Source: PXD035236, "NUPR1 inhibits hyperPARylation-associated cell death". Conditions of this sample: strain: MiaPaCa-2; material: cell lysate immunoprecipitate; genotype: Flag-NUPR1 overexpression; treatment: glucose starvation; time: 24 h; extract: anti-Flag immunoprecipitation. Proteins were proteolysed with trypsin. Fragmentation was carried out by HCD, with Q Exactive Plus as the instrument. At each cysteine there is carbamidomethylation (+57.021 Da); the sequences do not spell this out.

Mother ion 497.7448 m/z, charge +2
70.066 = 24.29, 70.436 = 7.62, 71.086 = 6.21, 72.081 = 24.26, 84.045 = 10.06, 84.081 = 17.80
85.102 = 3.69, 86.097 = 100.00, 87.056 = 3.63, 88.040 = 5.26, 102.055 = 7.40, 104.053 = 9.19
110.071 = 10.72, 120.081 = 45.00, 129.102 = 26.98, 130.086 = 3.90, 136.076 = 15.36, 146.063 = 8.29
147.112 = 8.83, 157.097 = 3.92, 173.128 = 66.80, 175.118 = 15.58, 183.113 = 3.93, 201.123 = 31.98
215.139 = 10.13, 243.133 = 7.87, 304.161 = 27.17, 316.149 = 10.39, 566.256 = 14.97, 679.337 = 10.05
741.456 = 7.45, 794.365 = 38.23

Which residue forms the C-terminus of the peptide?
Arginine, symbol R.

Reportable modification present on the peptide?
No reportable modification.

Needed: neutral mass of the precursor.
Take the m/z, subtract 1.00728, multiply what remains by 2, and you get 993.475 Da.

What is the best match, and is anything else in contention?
- SLDIFDER	near certain

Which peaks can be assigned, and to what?
y1 (175.118); y2 (304.161); y4 (566.256); y5 (679.337); y6 (794.365); b2 (201.123); b3 (316.149); b2-H2O (183.113); a2 (173.128); E-H2O immonium (84.045); L/I immonium (86.097); D immonium (88.040); E immonium (102.055); F immonium (120.081)

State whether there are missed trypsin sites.
Missed cleavages: none.

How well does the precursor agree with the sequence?
The calculated value is m/z 497.7456, and the resulting error is -1.7 ppm.

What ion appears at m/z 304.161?
The peak at m/z 304.161 comes from y2, that is, the last 2 residues (ER), charge 1+.